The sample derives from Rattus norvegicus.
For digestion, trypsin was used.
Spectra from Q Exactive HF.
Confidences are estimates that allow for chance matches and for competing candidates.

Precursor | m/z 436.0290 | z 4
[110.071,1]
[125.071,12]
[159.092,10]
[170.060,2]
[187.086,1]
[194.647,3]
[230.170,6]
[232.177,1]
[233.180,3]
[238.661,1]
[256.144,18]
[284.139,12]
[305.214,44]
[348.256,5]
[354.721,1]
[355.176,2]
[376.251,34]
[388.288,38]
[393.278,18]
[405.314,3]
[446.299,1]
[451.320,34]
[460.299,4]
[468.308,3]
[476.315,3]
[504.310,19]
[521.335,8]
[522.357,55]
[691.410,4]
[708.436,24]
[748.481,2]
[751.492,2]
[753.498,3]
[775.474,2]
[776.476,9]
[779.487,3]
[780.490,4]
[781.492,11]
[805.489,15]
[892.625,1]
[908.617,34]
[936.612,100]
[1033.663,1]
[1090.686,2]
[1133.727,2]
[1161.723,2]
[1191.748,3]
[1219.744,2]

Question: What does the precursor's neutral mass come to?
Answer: It comes to 1740.087 Da, via (m/z − 1.00728) × 4.

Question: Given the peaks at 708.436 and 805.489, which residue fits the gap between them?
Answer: Spacing 97.053 -> proline (P), residue mass 97.053.

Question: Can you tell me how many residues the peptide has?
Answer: It has 7 residues.

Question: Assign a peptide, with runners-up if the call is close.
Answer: {"(+304.21)-AQK(+304.21)PWAK(+304.21)": "99%"}

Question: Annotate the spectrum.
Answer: imm. W = 159.09 | internal PW-CO = 256.14 | internal PW = 284.14 | tag ion = 305.21 | a1 = 348.26 | y3(2+) = 354.72 | internal PWA = 355.18 | b1 = 376.25 | y1 = 451.32 | b3-NH3(2+) = 460.30 | a2 = 476.32 | b2 = 504.31 | y2 = 522.36 | y3-NH3 = 691.41 | y3 = 708.44 | y4 = 805.49 | a3 = 908.62 | b3 = 936.61 | b4 = 1033.66 | a5 = 1191.75 | b5 = 1219.74